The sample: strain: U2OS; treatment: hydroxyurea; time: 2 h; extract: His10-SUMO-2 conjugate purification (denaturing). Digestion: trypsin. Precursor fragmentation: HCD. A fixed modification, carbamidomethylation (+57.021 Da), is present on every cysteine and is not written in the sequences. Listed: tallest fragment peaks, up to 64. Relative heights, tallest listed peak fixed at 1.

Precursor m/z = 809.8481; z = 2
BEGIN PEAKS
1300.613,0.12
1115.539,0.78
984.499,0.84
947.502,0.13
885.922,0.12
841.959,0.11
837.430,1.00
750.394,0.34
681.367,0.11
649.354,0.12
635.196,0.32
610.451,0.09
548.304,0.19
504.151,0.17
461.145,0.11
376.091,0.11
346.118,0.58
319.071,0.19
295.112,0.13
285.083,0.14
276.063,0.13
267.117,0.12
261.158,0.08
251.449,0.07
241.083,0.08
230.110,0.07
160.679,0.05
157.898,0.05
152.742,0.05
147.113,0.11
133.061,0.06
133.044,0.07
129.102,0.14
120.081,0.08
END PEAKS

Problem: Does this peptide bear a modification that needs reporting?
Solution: Yes. Modification entry: carbamylation on the N-terminus.

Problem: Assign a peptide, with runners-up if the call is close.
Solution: (carb)-DCGQMFSTTSSLNK
Confidence: confident

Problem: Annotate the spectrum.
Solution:
  120.08 F immonium
  129.10 y1-H2O
  133.04 C(cam) immonium
  147.11 y1
  261.16 y2
  319.07 b2
  346.12 internal-CGQ
  376.09 b3
  504.15 b4
  548.30 y5
  635.20 b5
  649.35 y6
  750.39 y7
  837.43 y8
  984.50 y9
  1115.54 y10
  1300.61 y12

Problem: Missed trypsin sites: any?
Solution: It has none.

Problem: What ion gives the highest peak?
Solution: The peak at m/z 837.430 comes from y8, that is, the last 8 residues (STTSSLNK), charge 1+.

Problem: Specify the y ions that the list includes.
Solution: y1, y2, y5, y6, y7, y8, y9, y10 and y12.

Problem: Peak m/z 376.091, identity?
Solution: Peak at m/z 376.091, assigned b3: the first 3 residues (DCG), charge 1+.